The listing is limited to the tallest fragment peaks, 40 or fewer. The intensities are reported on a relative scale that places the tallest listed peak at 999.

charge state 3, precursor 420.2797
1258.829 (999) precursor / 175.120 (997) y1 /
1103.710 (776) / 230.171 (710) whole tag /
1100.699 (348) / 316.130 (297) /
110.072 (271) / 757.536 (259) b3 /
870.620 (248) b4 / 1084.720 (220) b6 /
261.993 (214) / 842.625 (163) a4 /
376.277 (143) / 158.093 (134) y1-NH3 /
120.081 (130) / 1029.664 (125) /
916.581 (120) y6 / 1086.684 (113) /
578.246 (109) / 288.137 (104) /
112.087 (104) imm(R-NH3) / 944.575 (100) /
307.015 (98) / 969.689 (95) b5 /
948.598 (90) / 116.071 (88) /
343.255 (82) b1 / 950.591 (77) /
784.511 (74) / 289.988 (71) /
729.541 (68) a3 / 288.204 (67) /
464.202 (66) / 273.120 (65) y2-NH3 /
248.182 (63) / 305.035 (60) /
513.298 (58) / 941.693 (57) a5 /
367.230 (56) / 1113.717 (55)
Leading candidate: [TMT6plex]-LGK[TMT6plex]IVDR
Certainty: secure
Modifications: a TMT 6/10/11-plex tag on the N-terminus and a TMT 6/10/11-plex tag on K3 | Molecular formula: C51[13C]8H105N13[15N]2O14 | Calculated mass: 1257.8175 Da | Matched intensity: 54% | Bond coverage: 5 of 6 | Protein match: Reticulocalbin-1 (RCN1, Q15293) | Observed mass: 1257.817 Da | Residues the ladder does not order: G2-K3

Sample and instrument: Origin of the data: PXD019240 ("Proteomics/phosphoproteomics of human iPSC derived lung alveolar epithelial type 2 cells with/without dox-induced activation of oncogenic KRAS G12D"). Taxon: Homo sapiens. Conditions of this sample: strain: iPSC line with NKX2-1 GFP and SFTPC tdTomato reporters; material: iPSC-derived alveolar epithelial type 2 cells; genotype: doxycycline-inducible KRAS G12D in AAVS1; extract: whole proteome; tmt mix: doxycycline vs vehicle. Digestion of the proteins employed trypsin. Instrument = Q Exactive HF-X. Fragment m/z values are singly charged equivalents where a charge could be assigned, and as recorded otherwise.